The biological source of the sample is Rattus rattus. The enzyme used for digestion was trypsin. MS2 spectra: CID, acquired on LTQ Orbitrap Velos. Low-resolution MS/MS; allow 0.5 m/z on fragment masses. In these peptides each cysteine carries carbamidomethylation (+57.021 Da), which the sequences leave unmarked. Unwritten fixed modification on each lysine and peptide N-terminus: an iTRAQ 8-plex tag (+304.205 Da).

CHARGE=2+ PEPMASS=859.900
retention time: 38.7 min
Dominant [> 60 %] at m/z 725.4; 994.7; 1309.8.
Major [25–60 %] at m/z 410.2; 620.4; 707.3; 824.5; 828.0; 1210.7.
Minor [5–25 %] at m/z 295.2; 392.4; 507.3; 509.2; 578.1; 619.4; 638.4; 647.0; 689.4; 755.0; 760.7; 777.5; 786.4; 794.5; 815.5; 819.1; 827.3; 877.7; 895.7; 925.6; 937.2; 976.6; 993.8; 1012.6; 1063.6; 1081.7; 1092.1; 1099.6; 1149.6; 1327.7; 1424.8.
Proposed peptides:
* SDISSTVSEVDM[Oxidation]E, probability 0.99
Mods: oxidation on M12
Calculated mass: 1717.7871 Da
Cleavages seen: 11 of 12
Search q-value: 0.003
Observed mass: 1717.785 Da
Assignments: 295.2 = y2, 392.4 = b1, 410.2 = y3, 507.3 = b2, 509.2 = y4, 620.4 = b3, 638.4 = y5, 689.4 = b4-H2O, 707.3 = b4 or y6-H2O, 725.4 = y6, 777.5 = b5-NH3, 794.5 = b5, 824.5 = y7, 877.7 = b6-H2O, 895.7 = b6, 925.6 = y8, 976.6 = b7-H2O, 994.7 = b7, 1012.6 = y9, 1063.6 = b8-H2O, 1081.7 = b8, 1099.6 = y10, 1210.7 = b9, 1309.8 = b10, 1327.7 = y12, 1424.8 = b11